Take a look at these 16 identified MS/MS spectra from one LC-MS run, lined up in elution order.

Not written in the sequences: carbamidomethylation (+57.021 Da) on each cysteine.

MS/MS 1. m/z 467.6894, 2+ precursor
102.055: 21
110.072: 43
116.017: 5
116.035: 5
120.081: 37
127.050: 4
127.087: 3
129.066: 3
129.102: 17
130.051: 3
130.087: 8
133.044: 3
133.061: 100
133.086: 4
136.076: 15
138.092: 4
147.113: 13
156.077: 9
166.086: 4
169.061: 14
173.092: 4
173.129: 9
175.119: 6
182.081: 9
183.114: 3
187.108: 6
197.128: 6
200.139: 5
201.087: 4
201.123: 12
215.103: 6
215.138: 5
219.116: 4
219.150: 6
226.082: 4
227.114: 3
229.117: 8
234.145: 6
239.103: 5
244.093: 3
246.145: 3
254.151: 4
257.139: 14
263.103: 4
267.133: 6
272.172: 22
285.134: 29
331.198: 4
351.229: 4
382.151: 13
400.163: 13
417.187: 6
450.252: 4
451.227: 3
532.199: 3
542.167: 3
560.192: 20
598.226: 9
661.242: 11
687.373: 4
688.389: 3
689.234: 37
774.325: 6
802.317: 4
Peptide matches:
#1 HFDCEIN 0.98
Modified residues: only the fixed ones
Formula: C39H55N11O14S
Error: -0.9 ppm
Backbone bonds with an ion: 5 of 6
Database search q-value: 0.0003
Residues whose order the peaks leave open: H1-F2
Fragment matches: {"y1 +N": 133.061, "y2 +I": 246.145, "b2 +HF": 285.134, "b3 +D": 400.163, "b4 +C": 560.192, "b5 +E": 689.234, "b6 +I": 802.317, "y1-NH3": 116.035, "y2-NH3": 229.117, "b3-H2O": 382.151, "a2": 257.139, "a4": 532.199, "a5": 661.242, "a6": 774.325, "internal FD": 263.103, "imm E": 102.055, "imm H": 110.072, "imm F": 120.081, "imm C(cam)": 133.044}

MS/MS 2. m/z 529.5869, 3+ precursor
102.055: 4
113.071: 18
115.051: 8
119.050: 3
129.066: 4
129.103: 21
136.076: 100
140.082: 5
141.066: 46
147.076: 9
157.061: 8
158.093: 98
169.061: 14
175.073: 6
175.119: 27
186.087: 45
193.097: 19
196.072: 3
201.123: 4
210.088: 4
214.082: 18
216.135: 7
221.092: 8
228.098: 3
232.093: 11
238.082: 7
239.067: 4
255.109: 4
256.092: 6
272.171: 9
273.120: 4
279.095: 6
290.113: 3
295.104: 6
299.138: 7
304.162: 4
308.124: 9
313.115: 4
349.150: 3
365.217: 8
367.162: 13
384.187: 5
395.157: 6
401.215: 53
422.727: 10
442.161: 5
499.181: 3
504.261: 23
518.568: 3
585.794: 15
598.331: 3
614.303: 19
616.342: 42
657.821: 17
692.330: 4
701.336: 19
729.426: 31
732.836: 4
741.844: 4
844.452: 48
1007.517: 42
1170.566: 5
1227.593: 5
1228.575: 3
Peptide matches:
#1 NASSGYYDLSKPER 0.99
Modified residues: none
Formula: C68H103N19O25
Error: +1.0 ppm
Backbone bonds with an ion: 11 of 13
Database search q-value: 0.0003
Residues whose order the peaks leave open: N1-A2, S10-K11
Fragment matches: {"y1 +R": 175.119, "y2 +E": 304.162, "y3 +P": 401.215, "y5 +SK": 616.342, "y6 +L": 729.426, "y6²⁺": 365.217, "y7 +D": 844.452, "y7²⁺": 422.727, "y8 +Y": 1007.517, "y8²⁺": 504.261, "y9²⁺ +Y": 585.794, "y10 +G": 1227.593, "y10²⁺": 614.303, "y11²⁺ +S": 657.821, "y12²⁺ +S": 701.336, "b2 +NA": 186.087, "b3 +S": 273.120, "y3-NH3": 384.187, "y5-H2O": 598.331, "y12-H2O²⁺": 692.330, "b2-NH3": 169.061, "b3-H2O": 255.109, "b3-NH3": 256.092, "a2": 158.093, "internal SS-CO": 147.076, "internal SS-H2O": 157.061, "internal SS": 175.073, "internal GY-CO": 193.097, "internal LS": 201.123, "internal SSG-H2O": 214.082, "internal SK": 216.135, "internal GY": 221.092, "internal SSG": 232.093, "internal YD": 279.095, "internal SGY-H2O": 290.113, "internal SGY": 308.124, "internal SSGY": 395.157, "internal YYD": 442.161, "internal GYYD": 499.181, "imm E": 102.055, "imm Y": 136.076}

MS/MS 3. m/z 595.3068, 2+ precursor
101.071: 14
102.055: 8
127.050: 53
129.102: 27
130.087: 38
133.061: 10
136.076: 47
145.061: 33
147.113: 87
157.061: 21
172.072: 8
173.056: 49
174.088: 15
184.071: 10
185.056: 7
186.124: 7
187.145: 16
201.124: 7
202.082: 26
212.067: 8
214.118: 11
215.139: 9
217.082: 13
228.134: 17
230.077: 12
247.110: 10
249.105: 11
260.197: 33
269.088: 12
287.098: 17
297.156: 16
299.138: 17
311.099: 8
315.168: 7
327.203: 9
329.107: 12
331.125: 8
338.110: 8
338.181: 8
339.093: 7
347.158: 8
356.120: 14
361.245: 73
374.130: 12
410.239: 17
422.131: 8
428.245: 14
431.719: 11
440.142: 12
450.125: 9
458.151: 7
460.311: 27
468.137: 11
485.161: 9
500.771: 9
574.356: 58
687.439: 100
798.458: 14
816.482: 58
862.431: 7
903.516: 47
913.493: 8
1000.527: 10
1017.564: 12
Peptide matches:
#1 GDNSELNVTIK 0.99
Modified residues: none
Formula: C49H84N14O20
Error: +0.3 ppm
Backbone bonds with an ion: 9 of 10
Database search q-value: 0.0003
Residues whose order the peaks leave open: G1-D2
Fragment matches: {"y1 +K": 147.113, "y2 +I": 260.197, "y3 +T": 361.245, "y4 +V": 460.311, "y5 +N": 574.356, "y6 +L": 687.439, "y7 +E": 816.482, "y8 +S": 903.516, "y9 +N": 1017.564, "b2 +GD": 173.056, "b3 +N": 287.098, "b4 +S": 374.130, "y1-H2O": 129.102, "y1-NH3": 130.087, "y9-NH3": 1000.527, "y9-NH3²⁺": 500.771, "b3-H2O": 269.088, "b4-H2O": 356.120, "b5-H2O": 485.161, "a2": 145.061, "internal NS-CO": 174.088, "internal NS-H2O": 184.071, "internal NV-CO": 186.124, "internal TI-CO": 187.145, "internal VT": 201.124, "internal NS": 202.082, "internal NV": 214.118, "internal TI": 215.139, "internal SE": 217.082, "internal LN": 228.134, "internal DN": 230.077, "internal NVT-H2O": 297.156, "internal NVT": 315.168, "internal LNV": 327.203, "internal NSE": 331.125, "imm E": 102.055}

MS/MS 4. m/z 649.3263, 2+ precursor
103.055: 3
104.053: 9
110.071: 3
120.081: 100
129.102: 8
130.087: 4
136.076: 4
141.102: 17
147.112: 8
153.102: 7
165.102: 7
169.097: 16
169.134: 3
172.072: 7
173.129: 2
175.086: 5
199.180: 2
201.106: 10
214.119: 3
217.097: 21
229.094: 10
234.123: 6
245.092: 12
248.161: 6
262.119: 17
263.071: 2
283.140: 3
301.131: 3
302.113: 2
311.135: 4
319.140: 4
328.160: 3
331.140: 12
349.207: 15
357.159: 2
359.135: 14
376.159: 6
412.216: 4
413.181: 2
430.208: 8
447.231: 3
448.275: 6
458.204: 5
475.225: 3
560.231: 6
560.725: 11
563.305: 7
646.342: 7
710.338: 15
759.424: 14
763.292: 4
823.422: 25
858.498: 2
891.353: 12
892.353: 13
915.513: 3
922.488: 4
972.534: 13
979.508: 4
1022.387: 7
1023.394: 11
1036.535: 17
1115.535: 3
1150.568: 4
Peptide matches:
#1 FNGGVIM[+15.9949]DVTTK 0.99
Modified residues: oxidation on M7
Formula: C56H92N14O19S
Error: -0.3 ppm
Backbone bonds with an ion: 11 of 11
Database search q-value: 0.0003
Residues whose order the peaks leave open: none
Fragment matches: {"y1 +K": 147.112, "y2 +T": 248.161, "y3 +T": 349.207, "y4 +V": 448.275, "y5 +D": 563.305, "y6 +M[+15.9949]": 710.338, "y7 +I": 823.422, "y7²⁺": 412.216, "y8 +V": 922.488, "y9 +G": 979.508, "y10 +G": 1036.535, "y11 +N": 1150.568, "b2 +FN": 262.119, "b3 +G": 319.140, "b4 +G": 376.159, "b5 +V": 475.225, "y1-H2O": 129.102, "y1-NH3": 130.087, "y6-CH4SO": 646.342, "y7-CH4SO": 759.424, "y9-CH4SO": 915.513, "y10-CH4SO": 972.534, "b2-NH3": 245.092, "b3-H2O": 301.131, "b3-NH3": 302.113, "b4-NH3": 359.135, "b5-NH3": 458.204, "a2": 234.123, "a5": 447.231, "internal NG": 172.072, "internal GGV": 214.119, "internal NGG": 229.094, "internal M[+15.9949]D": 263.071, "internal NGGV": 328.160, "imm M": 104.053, "imm F": 120.081}

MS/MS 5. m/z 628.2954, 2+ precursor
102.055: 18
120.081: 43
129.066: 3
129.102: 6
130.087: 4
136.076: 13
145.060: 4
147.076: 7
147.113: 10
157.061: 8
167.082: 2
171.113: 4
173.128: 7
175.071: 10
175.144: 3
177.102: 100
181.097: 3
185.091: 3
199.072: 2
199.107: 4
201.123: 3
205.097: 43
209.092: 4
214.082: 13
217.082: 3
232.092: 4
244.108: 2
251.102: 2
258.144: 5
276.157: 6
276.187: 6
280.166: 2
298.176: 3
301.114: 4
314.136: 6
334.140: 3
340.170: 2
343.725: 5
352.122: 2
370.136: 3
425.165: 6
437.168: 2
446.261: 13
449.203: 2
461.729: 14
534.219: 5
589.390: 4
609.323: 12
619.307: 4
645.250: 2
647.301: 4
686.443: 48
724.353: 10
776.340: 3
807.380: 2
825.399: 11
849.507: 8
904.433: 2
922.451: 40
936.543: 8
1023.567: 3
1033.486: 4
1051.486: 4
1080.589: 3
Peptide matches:
#1 GFEPTDYGIEK 0.99
Modified residues: none
Formula: C57H82N12O20
Error: -0.5 ppm
Backbone bonds with an ion: 8 of 10
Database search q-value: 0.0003
Residues whose order the peaks leave open: G1-F2, G8-I9
Fragment matches: {"y1 +K": 147.113, "y2 +E": 276.157, "y4 +GI": 446.261, "y5 +Y": 609.323, "y6 +D": 724.353, "y7 +T": 825.399, "y8 +P": 922.451, "y8²⁺": 461.729, "y9 +E": 1051.486, "b2 +GF": 205.097, "b3 +E": 334.140, "y1-H2O": 129.102, "y1-NH3": 130.087, "y2-H2O": 258.144, "y7-H2O": 807.380, "y8-H2O": 904.433, "y9-H2O": 1033.486, "a2": 177.102, "internal GI": 171.113, "internal PT-H2O": 181.097, "internal TD-H2O": 199.072, "internal PT": 199.107, "internal TD": 217.082, "internal PTD": 314.136, "internal TDYG": 437.168, "internal DYGI": 449.203, "internal PTDYG": 534.219, "internal PTDYGI": 647.301, "imm E": 102.055, "imm F": 120.081, "imm Y": 136.076}

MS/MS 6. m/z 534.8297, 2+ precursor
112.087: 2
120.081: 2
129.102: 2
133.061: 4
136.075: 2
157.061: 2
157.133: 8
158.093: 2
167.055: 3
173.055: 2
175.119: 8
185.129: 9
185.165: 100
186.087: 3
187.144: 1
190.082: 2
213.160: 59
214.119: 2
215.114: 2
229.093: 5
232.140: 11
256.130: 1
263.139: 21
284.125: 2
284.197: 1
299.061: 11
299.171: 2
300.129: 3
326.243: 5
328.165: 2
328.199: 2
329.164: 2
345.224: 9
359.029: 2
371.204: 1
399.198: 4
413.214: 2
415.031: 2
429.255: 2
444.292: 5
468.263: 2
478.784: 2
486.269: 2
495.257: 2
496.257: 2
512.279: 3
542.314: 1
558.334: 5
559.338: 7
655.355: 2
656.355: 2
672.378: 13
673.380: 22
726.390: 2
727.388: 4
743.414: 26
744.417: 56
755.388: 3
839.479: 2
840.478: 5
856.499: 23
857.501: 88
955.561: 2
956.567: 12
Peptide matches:
#1 IVIANNVIGR 0.99
Modified residues: none
Formula: C47H85N15O13
Error: -0.3 ppm
Backbone bonds with an ion: 9 of 9
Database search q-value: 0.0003
Residues whose order the peaks leave open: none
Fragment matches: {"y1 +R": 175.119, "y2 +G": 232.140, "y3 +I": 345.224, "y4 +V": 444.292, "y5 +N": 558.334, "y6 +N": 672.378, "y7 +A": 743.414, "y8 +I": 856.499, "y9 +V": 955.561, "b2 +IV": 213.160, "b3 +I": 326.243, "y1-NH3": 158.093, "y2-NH3": 215.114, "y3-NH3": 328.199, "y6-NH3": 655.355, "y7-NH3": 726.390, "y8-NH3": 839.479, "a2": 185.165, "internal IA-CO": 157.133, "internal IA": 185.129, "internal AN": 186.087, "internal NV": 214.119, "internal NN": 229.093, "internal VIA": 284.197, "internal IAN": 299.171, "internal ANN": 300.129, "internal ANNV": 399.198, "internal IANN": 413.214, "imm R-NH3": 112.087}

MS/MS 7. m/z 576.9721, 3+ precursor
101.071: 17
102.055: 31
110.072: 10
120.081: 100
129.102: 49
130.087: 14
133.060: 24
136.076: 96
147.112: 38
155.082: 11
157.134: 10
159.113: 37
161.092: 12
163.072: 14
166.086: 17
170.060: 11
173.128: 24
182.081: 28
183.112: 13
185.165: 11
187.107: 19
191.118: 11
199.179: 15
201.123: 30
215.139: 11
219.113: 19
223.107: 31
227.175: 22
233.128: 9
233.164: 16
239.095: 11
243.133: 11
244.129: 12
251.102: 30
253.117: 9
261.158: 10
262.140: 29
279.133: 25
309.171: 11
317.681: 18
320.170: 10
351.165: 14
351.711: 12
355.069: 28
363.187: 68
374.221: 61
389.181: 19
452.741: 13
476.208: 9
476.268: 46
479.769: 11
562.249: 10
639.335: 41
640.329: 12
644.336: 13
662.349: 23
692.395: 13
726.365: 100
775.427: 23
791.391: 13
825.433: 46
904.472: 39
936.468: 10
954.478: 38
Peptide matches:
#1 KKEEFLEVSYLTDK 0.99
Modified residues: none
Formula: C79H125N17O26
Error: -2.1 ppm
Backbone bonds with an ion: 10 of 13
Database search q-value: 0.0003
Residues whose order the peaks leave open: E3-F5
Fragment matches: {"y1 +K": 147.112, "y2 +D": 262.140, "y3 +T": 363.187, "y4 +L": 476.268, "y5 +Y": 639.335, "y5²⁺": 320.170, "y6 +S": 726.365, "y7 +V": 825.433, "y8 +E": 954.478, "b2²⁺ +KK": 129.102, "b5 +EEF": 662.349, "b6 +L": 775.427, "b7 +E": 904.472, "b7²⁺": 452.741, "y1-NH3": 130.087, "y2-H2O": 244.129, "y8-H2O": 936.468, "b5-H2O": 644.336, "internal VS-CO": 159.113, "internal VS": 187.107, "internal LT": 215.139, "internal SY-CO": 223.107, "internal FL-CO": 233.164, "internal LE": 243.133, "internal SY": 251.102, "internal FL": 261.158, "imm E": 102.055, "imm F": 120.081, "imm Y": 136.076}

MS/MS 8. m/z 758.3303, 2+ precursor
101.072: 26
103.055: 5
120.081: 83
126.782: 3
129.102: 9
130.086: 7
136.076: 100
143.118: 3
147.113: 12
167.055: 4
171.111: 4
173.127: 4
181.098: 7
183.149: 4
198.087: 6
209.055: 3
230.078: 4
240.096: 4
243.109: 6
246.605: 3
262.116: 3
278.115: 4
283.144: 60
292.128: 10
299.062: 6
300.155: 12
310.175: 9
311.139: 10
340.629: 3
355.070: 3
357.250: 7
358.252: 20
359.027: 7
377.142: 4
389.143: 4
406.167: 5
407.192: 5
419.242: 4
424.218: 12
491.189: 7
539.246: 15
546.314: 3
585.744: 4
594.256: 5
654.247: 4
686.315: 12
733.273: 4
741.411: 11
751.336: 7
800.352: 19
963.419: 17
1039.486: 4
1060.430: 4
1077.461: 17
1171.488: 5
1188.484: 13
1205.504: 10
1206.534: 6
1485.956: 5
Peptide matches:
#1 FYQNYNFDNYK 0.99
Modified residues: none
Formula: C72H90N16O21
Error: -0.4 ppm
Backbone bonds with an ion: 9 of 10
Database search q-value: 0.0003
Residues whose order the peaks leave open: F1-Y2
Fragment matches: {"y1 +K": 147.113, "y2 +Y": 310.175, "y3 +N": 424.218, "y4 +D": 539.246, "y5 +F": 686.315, "y6 +N": 800.352, "y7 +Y": 963.419, "y8 +N": 1077.461, "y9 +Q": 1205.504, "b2 +FY": 311.139, "y1-H2O": 129.102, "y1-NH3": 130.086, "y3-NH3": 407.192, "y8-NH3": 1060.430, "y9-H2O²⁺": 594.256, "b9-H2O": 1188.484, "a2": 283.144, "internal DN": 230.078, "internal QN": 243.109, "internal NF": 262.116, "internal NY": 278.115, "internal YQ": 292.128, "internal NFD": 377.142, "internal NFDN": 491.189, "imm Q": 101.072, "imm F": 120.081, "imm Y": 136.076}

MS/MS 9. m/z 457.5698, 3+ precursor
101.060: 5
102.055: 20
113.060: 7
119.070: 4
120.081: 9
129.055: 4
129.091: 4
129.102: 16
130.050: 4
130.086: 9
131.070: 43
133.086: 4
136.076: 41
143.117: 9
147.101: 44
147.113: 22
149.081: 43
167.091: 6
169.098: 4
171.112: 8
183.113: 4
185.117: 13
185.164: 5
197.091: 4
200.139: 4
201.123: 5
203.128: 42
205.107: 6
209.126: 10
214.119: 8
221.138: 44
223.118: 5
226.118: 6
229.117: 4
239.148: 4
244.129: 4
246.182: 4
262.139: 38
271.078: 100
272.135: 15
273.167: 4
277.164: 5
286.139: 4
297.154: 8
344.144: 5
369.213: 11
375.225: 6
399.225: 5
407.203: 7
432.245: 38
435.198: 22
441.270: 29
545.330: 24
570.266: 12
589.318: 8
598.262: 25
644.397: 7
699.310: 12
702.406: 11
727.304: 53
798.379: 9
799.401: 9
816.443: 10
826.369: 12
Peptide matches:
#1 RDYYEVLGIDK 0.99
Modified residues: none
Formula: C62H95N15O20
Error: -0.2 ppm
Backbone bonds with an ion: 9 of 10
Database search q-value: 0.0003
Residues whose order the peaks leave open: R1-D2
Fragment matches: {"y1 +K": 147.113, "y2 +D": 262.139, "y3 +I": 375.225, "y4 +G": 432.245, "y5 +L": 545.330, "y5²⁺": 273.167, "y6 +V": 644.397, "b2 +RD": 272.135, "b3 +Y": 435.198, "b4 +Y": 598.262, "b5 +E": 727.304, "b6 +V": 826.369, "y1-H2O": 129.102, "y1-NH3": 130.086, "y2-H2O": 244.129, "a3": 407.203, "a4": 570.266, "a5": 699.310, "a6": 798.379, "internal GID": 286.139, "internal EVLG": 399.225, "imm E": 102.055, "imm Y": 136.076}

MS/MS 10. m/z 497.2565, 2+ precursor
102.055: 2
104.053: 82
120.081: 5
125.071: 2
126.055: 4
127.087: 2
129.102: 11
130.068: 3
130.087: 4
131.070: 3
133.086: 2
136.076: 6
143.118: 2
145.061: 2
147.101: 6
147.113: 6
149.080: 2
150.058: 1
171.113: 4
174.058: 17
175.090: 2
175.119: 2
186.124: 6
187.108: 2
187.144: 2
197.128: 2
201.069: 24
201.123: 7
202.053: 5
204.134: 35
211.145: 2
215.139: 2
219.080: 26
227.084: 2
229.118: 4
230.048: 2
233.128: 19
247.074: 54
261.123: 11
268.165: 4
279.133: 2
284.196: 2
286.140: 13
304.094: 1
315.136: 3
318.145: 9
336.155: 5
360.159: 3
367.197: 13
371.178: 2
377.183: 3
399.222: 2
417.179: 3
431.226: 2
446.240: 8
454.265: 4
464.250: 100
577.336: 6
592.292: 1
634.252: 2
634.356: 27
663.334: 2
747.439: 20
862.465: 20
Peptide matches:
#1 MDLGLPYGK 0.99
Modified residues: none
Formula: C45H72N10O13S
Error: -1.7 ppm
Backbone bonds with an ion: 8 of 8
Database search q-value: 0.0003
Residues whose order the peaks leave open: none
Fragment matches: {"y1 +K": 147.113, "y2 +G": 204.134, "y3 +Y": 367.197, "y4 +P": 464.250, "y5 +L": 577.336, "y6 +G": 634.356, "y7 +L": 747.439, "y8 +D": 862.465, "b2 +MD": 247.074, "b3 +L": 360.159, "b4 +G": 417.179, "y1-H2O": 129.102, "y1-NH3": 130.087, "y2-H2O": 186.124, "y2-NH3": 187.108, "y4-H2O": 446.240, "a2": 219.080, "internal LG-CO": 143.118, "internal LG": 171.113, "internal DL-CO": 201.123, "internal LP": 211.145, "internal DL": 229.118, "internal PY-CO": 233.128, "internal PY": 261.123, "internal GLP": 268.165, "internal LGL": 284.196, "internal DLG": 286.140, "internal PYG": 318.145, "internal DLGL": 399.222, "internal GLPY": 431.226, "imm M": 104.053, "imm Y": 136.076}

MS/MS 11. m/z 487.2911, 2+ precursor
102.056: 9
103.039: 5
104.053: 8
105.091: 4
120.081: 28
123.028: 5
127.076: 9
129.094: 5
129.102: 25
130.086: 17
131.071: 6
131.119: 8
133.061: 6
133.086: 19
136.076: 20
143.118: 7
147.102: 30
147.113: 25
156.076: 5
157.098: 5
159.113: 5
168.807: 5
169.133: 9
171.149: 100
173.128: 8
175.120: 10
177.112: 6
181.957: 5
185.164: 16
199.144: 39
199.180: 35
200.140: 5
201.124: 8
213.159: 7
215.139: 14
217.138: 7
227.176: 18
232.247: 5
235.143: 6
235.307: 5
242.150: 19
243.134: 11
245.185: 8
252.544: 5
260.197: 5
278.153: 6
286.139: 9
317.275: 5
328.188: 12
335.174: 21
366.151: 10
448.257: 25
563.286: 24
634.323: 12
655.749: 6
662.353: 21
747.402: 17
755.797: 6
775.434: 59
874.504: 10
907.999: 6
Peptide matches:
#1 VVLVDLGMK 0.99
Modified residues: none
Formula: C44H80N10O12S
Error: -0.1 ppm
Backbone bonds with an ion: 8 of 8
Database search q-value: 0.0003
Residues whose order the peaks leave open: none
Fragment matches: {"y1 +K": 147.113, "y2 +M": 278.153, "y3 +G": 335.174, "y4 +L": 448.257, "y5 +D": 563.286, "y6 +V": 662.353, "y7 +L": 775.434, "y8 +V": 874.504, "b2 +VV": 199.144, "y1-H2O": 129.102, "y1-NH3": 130.086, "a2": 171.149, "internal VL-CO": 185.164, "internal VL": 213.159, "internal DLG": 286.139, "internal LVD": 328.188, "imm M": 104.053}

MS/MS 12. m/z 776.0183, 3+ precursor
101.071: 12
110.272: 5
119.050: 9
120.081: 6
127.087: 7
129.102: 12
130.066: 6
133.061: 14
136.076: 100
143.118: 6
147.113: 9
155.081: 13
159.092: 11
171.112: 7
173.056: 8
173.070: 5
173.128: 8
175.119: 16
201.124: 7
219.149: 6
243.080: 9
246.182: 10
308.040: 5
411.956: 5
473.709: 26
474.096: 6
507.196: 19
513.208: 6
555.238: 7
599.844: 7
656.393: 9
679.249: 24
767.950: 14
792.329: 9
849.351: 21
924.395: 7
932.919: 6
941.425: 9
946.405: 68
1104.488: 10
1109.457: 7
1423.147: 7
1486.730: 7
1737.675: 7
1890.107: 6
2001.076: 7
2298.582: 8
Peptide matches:
#1 IDQGLNENGYIYPGLGDCGDR 0.90
Modified residues: only the fixed ones
Formula: C98H148N28O36S
Error: -0.0 ppm
Backbone bonds with an ion: 9 of 20
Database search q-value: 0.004
Residues whose order the peaks leave open: I1-G9, G16-D17, C18-D20
Fragment matches: {"y1 +R": 175.119, "y4 +CGD": 507.196, "y6 +GD": 679.249, "y7 +L": 792.329, "y8 +G": 849.351, "y9 +P": 946.405, "y9²⁺": 473.709, "y10 +Y": 1109.457, "y10²⁺": 555.238, "b9": 941.425, "b10 +Y": 1104.488, "b9-NH3": 924.395, "a2": 201.124, "internal PG-CO": 127.087, "internal GL-CO": 143.118, "internal PG": 155.081, "internal GL": 171.112, "internal GD": 173.056, "imm Q": 101.071, "imm Y": 136.076}

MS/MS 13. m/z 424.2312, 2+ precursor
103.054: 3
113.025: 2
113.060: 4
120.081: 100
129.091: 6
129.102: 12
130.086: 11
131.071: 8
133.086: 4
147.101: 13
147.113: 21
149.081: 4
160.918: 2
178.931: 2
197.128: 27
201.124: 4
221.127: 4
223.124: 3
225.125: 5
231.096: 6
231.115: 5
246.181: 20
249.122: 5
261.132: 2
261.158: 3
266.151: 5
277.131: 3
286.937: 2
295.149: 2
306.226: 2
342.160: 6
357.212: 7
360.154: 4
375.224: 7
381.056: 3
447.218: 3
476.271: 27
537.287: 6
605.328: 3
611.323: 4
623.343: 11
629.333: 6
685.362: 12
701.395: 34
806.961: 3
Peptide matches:
#1 [-17.0265]-QLFTEVK 0.99
Modified residues: cyclisation to pyroglutamate on the N-terminus
Formula: C40H62N8O12
Error: -1.0 ppm
Backbone bonds with an ion: 5 of 6
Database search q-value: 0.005
Residues whose order the peaks leave open: Q1-L2
Fragment matches: {"y1 +K": 147.113, "y2 +V": 246.181, "y3 +E": 375.224, "y4 +T": 476.271, "y5 +F": 623.343, "b2 +[-17.0265]-QL": 225.125, "y1-H2O": 129.102, "y1-NH3": 130.086, "y3-H2O": 357.212, "y5-H2O": 605.328, "a2": 197.128, "internal FT-CO": 221.127, "internal TE": 231.096, "internal FT-H2O": 231.115, "internal FT": 249.122, "internal LF": 261.158, "imm F": 120.081}

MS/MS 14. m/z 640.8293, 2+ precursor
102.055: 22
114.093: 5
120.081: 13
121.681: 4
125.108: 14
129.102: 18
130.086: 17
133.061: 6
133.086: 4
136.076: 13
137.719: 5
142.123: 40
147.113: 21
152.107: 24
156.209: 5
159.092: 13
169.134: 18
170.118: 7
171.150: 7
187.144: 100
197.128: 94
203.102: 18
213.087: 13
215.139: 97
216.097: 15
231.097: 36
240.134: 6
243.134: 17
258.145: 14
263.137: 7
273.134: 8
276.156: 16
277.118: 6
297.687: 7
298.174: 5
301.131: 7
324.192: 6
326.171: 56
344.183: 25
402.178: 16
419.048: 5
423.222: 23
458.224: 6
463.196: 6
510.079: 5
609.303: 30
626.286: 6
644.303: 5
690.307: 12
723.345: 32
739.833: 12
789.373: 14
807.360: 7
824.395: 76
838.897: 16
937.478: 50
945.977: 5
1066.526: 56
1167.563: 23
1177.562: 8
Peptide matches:
#1 LTEITNWFEK 0.99
Modified residues: none
Formula: C60H89N13O18
Error: -0.6 ppm
Backbone bonds with an ion: 9 of 9
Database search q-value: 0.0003
Residues whose order the peaks leave open: none
Fragment matches: {"y1 +K": 147.113, "y2 +E": 276.156, "y3 +F": 423.222, "y4 +W": 609.303, "y5 +N": 723.345, "y6 +T": 824.395, "y7 +I": 937.478, "y8 +E": 1066.526, "y9 +T": 1167.563, "b2 +LT": 215.139, "b3 +E": 344.183, "y1-H2O": 129.102, "y1-NH3": 130.086, "y2-H2O": 258.145, "y6-NH3": 807.360, "b2-H2O": 197.128, "b3-H2O": 326.171, "a2": 187.144, "internal TE-CO": 203.102, "internal TE-H2O": 213.087, "internal TN": 216.097, "internal TE": 231.097, "internal EI": 243.134, "internal NW-CO": 273.134, "internal FE": 277.118, "internal NW": 301.131, "internal TNW": 402.178, "internal EITN": 458.224, "internal WFE": 463.196, "imm E": 102.055, "imm F": 120.081, "imm W": 159.092}

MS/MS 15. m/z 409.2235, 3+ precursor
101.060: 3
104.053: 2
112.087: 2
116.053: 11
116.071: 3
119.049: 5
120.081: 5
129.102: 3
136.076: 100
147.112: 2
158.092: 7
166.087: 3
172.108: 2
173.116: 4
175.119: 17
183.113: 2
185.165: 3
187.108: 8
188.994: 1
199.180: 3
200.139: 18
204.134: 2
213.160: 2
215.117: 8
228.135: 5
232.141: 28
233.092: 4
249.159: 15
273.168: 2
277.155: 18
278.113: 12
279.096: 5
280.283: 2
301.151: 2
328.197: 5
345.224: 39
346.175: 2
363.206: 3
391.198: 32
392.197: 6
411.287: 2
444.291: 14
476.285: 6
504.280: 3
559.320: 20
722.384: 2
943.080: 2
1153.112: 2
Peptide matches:
#1 IYNIYDVIGR 0.99
Modified residues: none
Formula: C57H88N14O16
Error: -1.3 ppm
Backbone bonds with an ion: 8 of 9
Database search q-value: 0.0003
Residues whose order the peaks leave open: I1-Y2
Fragment matches: {"y1 +R": 175.119, "y2 +G": 232.141, "y3 +I": 345.224, "y3²⁺": 173.116, "y4 +V": 444.291, "y5 +D": 559.320, "y6 +Y": 722.384, "b2 +IY": 277.155, "b3 +N": 391.198, "b4 +I": 504.280, "y1-NH3": 158.092, "y2-NH3": 215.117, "y3-NH3": 328.197, "a2": 249.159, "a3": 363.206, "a4": 476.285, "internal VI-CO": 185.165, "internal NI-CO": 200.139, "internal VI": 213.160, "internal NI": 228.135, "internal YN": 278.113, "internal YD": 279.096, "imm R-NH3": 112.087, "imm Y": 136.076}

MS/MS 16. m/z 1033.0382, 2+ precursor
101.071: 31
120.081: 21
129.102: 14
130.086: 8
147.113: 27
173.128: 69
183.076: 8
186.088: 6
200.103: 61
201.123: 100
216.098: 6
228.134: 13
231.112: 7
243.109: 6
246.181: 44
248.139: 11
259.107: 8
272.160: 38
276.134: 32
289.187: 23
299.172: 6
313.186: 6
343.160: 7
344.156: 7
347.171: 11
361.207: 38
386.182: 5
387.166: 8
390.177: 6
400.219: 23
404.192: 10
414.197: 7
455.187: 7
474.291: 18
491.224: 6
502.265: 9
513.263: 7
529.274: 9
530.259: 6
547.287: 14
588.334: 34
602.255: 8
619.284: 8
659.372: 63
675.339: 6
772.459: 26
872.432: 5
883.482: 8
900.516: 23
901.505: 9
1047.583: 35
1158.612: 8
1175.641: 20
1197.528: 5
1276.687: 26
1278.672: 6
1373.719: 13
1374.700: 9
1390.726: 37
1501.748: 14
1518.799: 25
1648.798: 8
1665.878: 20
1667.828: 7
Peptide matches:
#1 SLAQFQNTQFQIANLDVK 0.99
Modified residues: none
Formula: C92H145N25O29
Error: -1.0 ppm
Backbone bonds with an ion: 16 of 17
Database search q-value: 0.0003
Residues whose order the peaks leave open: S1-L2
Fragment matches: {"y1 +K": 147.113, "y2 +V": 246.181, "y3 +D": 361.207, "y4 +L": 474.291, "y5 +N": 588.334, "y6 +A": 659.372, "y7 +I": 772.459, "y8 +Q": 900.516, "y9 +F": 1047.583, "y10 +Q": 1175.641, "y11 +T": 1276.687, "y12 +N": 1390.726, "y13 +Q": 1518.799, "b2 +SL": 201.123, "b3 +A": 272.160, "b4 +Q": 400.219, "b5 +F": 547.287, "b6 +Q": 675.339, "y1-H2O": 129.102, "y1-NH3": 130.086, "y8-NH3": 883.482, "y10-NH3": 1158.612, "b5-H2O": 529.274, "b5-NH3": 530.259, "b8-H2O": 872.432, "a2": 173.128, "internal AN": 186.088, "internal AQ": 200.103, "internal NT": 216.098, "internal NL": 228.134, "internal QN": 243.109, "internal QF-CO": 248.139, "internal QF": 276.134, "internal IAN": 299.172, "internal LAQ": 313.186, "internal NLD": 343.160, "internal QNT": 344.156, "internal AQF": 347.171, "internal FQN": 390.177, "internal QFQ": 404.192, "internal ANLD": 414.197, "internal FQNT": 491.224, "imm Q": 101.071, "imm F": 120.081}

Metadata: Digestion: trypsin. For these measurements the instrument was Q Exactive HF and fragmentation was done by HCD.